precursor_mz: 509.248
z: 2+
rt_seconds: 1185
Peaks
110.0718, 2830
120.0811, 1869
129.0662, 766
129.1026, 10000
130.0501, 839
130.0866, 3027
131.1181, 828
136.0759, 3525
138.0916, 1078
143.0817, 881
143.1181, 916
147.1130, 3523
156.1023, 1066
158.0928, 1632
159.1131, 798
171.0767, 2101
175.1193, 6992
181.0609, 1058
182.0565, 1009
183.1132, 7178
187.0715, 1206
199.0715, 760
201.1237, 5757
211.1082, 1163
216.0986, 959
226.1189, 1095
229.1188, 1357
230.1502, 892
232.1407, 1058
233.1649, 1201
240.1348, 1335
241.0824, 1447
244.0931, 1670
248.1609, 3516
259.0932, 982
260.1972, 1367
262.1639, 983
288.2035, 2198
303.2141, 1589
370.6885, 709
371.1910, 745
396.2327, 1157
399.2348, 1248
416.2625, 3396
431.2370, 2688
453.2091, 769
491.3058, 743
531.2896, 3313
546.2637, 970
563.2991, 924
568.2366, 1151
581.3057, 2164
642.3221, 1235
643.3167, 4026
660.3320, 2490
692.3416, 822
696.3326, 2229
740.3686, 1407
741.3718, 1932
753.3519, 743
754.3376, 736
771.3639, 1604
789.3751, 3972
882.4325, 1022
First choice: EVEEDQLR (confidence 99%)
PTMs: none
Theoretical neutral mass: 1016.4775 Da
Backbone bonds with an ion: 6 of 7
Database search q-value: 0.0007
Organism: Mus musculus
Neutral mass: 1016.481 Da
Annotated peaks: 175.1193 y1 +R | 288.2035 y2 +L | 416.2625 y3 +Q | 531.2896 y4 +D | 660.3320 y5 +E | 789.3751 y6 +E | 229.1188 b2 +EV | 158.0928 y1-NH3 | 399.2348 y3-NH3 | 642.3221 y5-H2O | 771.3639 y6-H2O | 211.1082 b2-H2O | 201.1237 a2

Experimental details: Sample species: Mus musculus. Cleaved with trypsin. Measured on Q Exactive HF (HCD).